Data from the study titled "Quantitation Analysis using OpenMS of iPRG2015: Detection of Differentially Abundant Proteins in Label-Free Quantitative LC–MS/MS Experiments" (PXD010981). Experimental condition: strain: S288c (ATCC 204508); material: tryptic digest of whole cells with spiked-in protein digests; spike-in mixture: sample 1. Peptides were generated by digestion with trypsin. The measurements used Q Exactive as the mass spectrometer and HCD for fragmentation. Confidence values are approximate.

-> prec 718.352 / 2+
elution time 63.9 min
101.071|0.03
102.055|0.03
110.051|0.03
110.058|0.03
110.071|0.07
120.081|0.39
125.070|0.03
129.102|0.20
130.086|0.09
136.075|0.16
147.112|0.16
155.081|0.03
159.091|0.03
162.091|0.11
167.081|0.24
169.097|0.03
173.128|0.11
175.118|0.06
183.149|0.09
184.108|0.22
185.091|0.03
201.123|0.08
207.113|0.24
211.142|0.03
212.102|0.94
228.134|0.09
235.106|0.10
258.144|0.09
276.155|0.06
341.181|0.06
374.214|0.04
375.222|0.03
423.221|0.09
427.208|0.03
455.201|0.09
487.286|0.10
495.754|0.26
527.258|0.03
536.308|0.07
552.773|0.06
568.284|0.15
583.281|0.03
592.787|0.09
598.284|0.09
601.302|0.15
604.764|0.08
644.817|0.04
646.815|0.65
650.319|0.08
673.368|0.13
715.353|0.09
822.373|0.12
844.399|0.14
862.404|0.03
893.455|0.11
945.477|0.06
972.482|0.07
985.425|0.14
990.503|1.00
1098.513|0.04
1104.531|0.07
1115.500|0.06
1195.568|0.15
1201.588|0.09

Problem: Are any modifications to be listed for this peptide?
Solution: No, nothing to report.

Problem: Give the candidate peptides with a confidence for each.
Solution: FSPNPGYHLFEK
Probability correct: 99%

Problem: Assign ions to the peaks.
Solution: {"imm E": 102.055, "imm H": 110.071, "imm F": 120.081, "y1-18": 129.102, "y1-17": 130.086, "imm Y": 136.075, "y1": 147.112, "internal PG": 155.081, "internal SP-18": 167.081, "internal PN-28": 184.108, "internal SP": 185.091, "a2": 207.113, "internal PN": 212.102, "b2": 235.106, "y2-18": 258.144, "y2": 276.155, "y3": 423.221, "internal PGYH": 455.201, "y8(2+)": 495.754, "internal HLFE": 527.258, "y4": 536.308, "y9(2+)": 552.773, "internal PGYHL": 568.284, "y10-17(2+)": 592.787, "y10(2+)": 601.302, "y11(2+)": 644.817, "y5": 673.368, "internal PGYHLF": 715.353, "y7": 893.455, "y8-18": 972.482, "y8": 990.503, "y9": 1104.531, "y10": 1201.588}

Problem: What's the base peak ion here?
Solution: m/z 990.503: y8, the last 8 residues (PGYHLFEK), charge 1+.